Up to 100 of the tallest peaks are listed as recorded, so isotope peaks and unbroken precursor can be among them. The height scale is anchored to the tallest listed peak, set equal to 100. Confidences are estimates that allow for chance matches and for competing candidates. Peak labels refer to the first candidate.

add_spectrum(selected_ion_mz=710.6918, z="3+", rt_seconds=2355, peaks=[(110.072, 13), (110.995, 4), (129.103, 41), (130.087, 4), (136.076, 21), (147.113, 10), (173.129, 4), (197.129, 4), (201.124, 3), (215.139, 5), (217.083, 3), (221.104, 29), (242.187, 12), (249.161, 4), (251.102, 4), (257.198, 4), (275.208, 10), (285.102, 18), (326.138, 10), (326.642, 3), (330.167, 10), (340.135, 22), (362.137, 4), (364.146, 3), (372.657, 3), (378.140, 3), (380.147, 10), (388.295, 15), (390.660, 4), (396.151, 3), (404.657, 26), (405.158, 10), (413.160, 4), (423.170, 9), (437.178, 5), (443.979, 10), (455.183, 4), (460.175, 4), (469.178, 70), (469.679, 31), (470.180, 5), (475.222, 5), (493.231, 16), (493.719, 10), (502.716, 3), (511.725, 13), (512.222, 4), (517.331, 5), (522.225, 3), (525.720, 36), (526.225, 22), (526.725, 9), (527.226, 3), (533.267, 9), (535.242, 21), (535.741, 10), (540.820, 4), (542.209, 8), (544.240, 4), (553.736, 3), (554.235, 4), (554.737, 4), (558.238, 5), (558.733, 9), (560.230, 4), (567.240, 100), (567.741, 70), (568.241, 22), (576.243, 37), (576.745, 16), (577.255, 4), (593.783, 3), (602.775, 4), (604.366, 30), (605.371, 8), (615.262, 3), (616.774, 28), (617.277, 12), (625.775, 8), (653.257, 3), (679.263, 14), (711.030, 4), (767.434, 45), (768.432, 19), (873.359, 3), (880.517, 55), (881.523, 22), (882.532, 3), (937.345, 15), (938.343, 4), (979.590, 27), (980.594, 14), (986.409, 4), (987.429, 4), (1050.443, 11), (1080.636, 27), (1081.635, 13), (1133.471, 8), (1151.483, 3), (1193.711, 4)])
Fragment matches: 110.07: imm H, 129.10: y1-H2O, 130.09: y1-NH3, 136.08: imm Y, 147.11: y1, 173.13: internal TV-CO, 197.13: internal LT-H2O, 201.12: internal TV, 215.14: internal LT, 217.08: internal SE, 221.10: b2-CH4SO, 242.19: internal LK, 251.10: internal YS, 257.20: y2-H2O, 275.21: y2, 285.10: b2, 330.17: internal SEL, 340.14: b5++, 362.14: internal YSE-H2O, 380.15: internal YSE, 388.30: y3, 396.15: b6-NH3++, 404.66: b6++, 405.16: b6++ isotope, 413.16: b3, 460.18: b7-H2O++, 469.18: b7++, 469.68: b7++ isotope, 470.18: b7++ 2nd isotope, 493.23: internal LYSE, 517.33: y4, 525.72: b8++, 526.23: b8++ isotope, 526.73: b8++ 2nd isotope, 527.23: b8++ 3rd isotope, 540.82: y9++, 542.21: b4, 567.24: b9-H2O++, 567.74: b9-H2O++ isotope, 568.24: b9-H2O++ 2nd isotope, 576.24: b9++, 576.75: b9++ isotope, 604.37: y5, 605.37: y5 isotope, 615.26: b5-CH4SO, 616.77: b10-H2O++, 617.28: b10-H2O++ isotope, 625.78: b10++, 679.26: b5, 767.43: y6, 768.43: y6 isotope, 880.52: y7, 881.52: y7 isotope, 882.53: y7 2nd isotope, 937.35: b7, 938.34: b7 isotope, 979.59: y8, 980.59: y8 isotope, 1050.44: b8, 1080.64: y9, 1081.64: y9 isotope, 1133.47: b9-H2O, 1151.48: b9, 1193.71: y10
Leading candidate: M[+15.9949]HQEHEELTVLYSELKK - 99%
Formula: C93H148N24O31S
Error: +3.4 ppm
Intensity explained: 85%
Backbone bonds with an ion: 15 of 16
Protein's organism: Homo sapiens
Neutral mass: 2129.054 Da

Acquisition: Taxon: Homo sapiens. Which fragmentation method? HCD.